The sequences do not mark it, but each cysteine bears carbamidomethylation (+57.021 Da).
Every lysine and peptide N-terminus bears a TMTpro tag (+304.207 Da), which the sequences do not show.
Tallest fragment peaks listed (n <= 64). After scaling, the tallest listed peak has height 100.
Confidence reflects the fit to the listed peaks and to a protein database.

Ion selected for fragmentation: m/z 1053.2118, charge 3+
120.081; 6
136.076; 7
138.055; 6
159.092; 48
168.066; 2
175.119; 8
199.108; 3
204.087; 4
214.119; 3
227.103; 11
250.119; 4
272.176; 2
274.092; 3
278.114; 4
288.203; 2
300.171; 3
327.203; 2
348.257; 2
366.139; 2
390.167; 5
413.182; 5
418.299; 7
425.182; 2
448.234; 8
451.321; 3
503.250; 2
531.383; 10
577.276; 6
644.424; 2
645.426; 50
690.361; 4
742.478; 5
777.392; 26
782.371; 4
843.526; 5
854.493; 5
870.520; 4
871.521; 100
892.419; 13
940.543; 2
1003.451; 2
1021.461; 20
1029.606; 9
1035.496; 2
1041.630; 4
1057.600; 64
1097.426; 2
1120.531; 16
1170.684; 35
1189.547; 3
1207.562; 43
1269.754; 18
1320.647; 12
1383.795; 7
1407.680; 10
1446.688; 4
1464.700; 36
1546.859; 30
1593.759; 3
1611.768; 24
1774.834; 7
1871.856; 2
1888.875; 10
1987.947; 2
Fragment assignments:
175.119	y1 +R
288.203	y2 +L
448.234	y3 +C
577.276	y4 +E
690.361	y5 +L
777.392	y6 +S
892.419	y7 +D
1021.461	y8 +E
1120.531	y9 +V
1207.562	y10 +S
1320.647	y11 +L
1407.680	y12 +S
1464.700	y13 +G
1611.768	y14 +F
1774.834	y15 +Y
1888.875	y16 +N
1987.947	y17 +V
418.299	b1 +L
531.383	b2 +L
645.426	b3 +N
742.478	b4 +P
871.521	b5 +E
1057.600	b6 +W
1170.684	b7 +L
1269.754	b8 +V
1383.795	b9 +N
1546.859	b10 +Y
1003.451	y8-H2O
1189.547	y10-H2O
1446.688	y13-H2O
1593.759	y14-H2O
1871.856	y16-NH3
854.493	b5-NH3
843.526	a5
1029.606	a6
199.108	internal PE-CO
214.119	internal VN
227.103	internal PE
250.119	internal NY-CO
272.176	internal WL-CO
278.114	internal NY
300.171	internal WL
327.203	internal LVN
413.182	internal PEW
425.182	internal NYF
120.081	imm(F)
136.076	imm(Y)
159.092	imm(W)
Top candidate: LLNPEWLVNYFGSLSVEDSLECLR, near certain, 99%
Theoretical neutral mass: 3156.6126 Da
Matched intensity: 93%
Cleavages seen: 23 of 23
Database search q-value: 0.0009
Protein match: Clathrin heavy chain 1 (Cltc, P11442)
Location: 645-668

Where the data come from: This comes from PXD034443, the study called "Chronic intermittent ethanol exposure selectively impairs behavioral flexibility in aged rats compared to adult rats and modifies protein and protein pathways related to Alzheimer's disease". The origin of the sample is Rattus norvegicus. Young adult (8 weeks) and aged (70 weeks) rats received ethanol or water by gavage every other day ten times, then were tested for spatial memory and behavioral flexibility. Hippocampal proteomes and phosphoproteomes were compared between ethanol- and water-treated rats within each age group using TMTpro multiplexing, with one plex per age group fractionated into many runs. The peptides result from digestion with trypsin. Source instrument: Q Exactive HF.